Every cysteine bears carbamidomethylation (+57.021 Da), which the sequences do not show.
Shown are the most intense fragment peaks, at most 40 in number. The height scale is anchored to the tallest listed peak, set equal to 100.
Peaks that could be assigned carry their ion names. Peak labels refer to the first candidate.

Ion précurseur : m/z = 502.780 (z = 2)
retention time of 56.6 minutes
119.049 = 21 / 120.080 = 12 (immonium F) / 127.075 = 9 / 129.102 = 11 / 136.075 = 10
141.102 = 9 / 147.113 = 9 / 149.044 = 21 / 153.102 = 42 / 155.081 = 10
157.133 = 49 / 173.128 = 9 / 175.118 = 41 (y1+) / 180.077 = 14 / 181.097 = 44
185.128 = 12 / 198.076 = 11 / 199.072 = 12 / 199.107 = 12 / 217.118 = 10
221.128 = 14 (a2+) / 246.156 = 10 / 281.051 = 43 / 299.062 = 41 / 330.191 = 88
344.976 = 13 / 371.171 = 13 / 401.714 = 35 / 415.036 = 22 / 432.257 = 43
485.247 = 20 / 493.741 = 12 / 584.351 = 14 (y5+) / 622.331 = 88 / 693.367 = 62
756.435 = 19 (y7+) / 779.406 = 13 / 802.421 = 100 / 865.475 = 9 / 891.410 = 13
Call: TFTAPAQIR
Chance of being right: 90%
Molecular formula: C45H73N13O13
Theoretical neutral mass: 1003.5451 Da
Matched intensity: 10%
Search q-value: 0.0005
Species: Mycobacterium tuberculosis

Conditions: Sample species: Mycobacterium tuberculosis H37Rv. Proteolytic enzyme: trypsin. Run on Orbitrap Eclipse.